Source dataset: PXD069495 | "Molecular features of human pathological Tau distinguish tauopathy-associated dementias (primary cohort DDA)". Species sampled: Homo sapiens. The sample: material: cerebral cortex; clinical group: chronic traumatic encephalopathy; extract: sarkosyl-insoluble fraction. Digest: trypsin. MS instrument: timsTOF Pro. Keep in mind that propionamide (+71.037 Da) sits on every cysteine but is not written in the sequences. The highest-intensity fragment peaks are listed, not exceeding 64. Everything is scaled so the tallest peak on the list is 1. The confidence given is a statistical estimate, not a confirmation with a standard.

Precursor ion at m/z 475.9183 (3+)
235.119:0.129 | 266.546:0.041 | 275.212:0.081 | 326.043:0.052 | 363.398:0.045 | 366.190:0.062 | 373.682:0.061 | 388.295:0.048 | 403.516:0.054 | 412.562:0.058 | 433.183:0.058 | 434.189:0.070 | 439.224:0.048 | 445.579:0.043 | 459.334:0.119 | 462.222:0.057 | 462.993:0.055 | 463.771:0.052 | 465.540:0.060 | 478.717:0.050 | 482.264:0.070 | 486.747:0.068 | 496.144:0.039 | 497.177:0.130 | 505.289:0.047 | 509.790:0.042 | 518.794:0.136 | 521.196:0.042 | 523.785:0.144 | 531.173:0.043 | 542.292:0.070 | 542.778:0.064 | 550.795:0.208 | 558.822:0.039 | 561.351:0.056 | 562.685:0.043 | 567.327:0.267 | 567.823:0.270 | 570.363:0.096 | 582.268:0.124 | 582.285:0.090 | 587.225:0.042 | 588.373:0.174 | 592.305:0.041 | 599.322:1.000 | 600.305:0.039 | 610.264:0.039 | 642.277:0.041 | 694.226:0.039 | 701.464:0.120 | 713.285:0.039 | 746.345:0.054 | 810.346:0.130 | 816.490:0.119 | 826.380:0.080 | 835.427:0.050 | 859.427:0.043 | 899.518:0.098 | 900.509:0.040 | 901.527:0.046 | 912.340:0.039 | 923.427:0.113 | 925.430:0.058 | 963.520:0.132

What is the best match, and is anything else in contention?
DIPHM[+15.9949]DIEALKK - confident

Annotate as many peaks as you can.
| m/z | ion |
|---|---|
| 275.21 | y2 |
| 388.30 | y3 |
| 459.33 | y4 |
| 482.26 | y8++ |
| 518.79 | y9-CH4SO++ |
| 542.29 | y9-NH3++ |
| 550.80 | y9++ |
| 567.33 | y10-CH4SO++ |
| 570.36 | y5-H2O |
| 588.37 | y5 |
| 599.32 | y10++ |
| 610.26 | b5 |
| 701.46 | y6 |
| 816.49 | y7 |
| 963.52 | y8 |

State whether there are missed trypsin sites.
1 missed, following K11.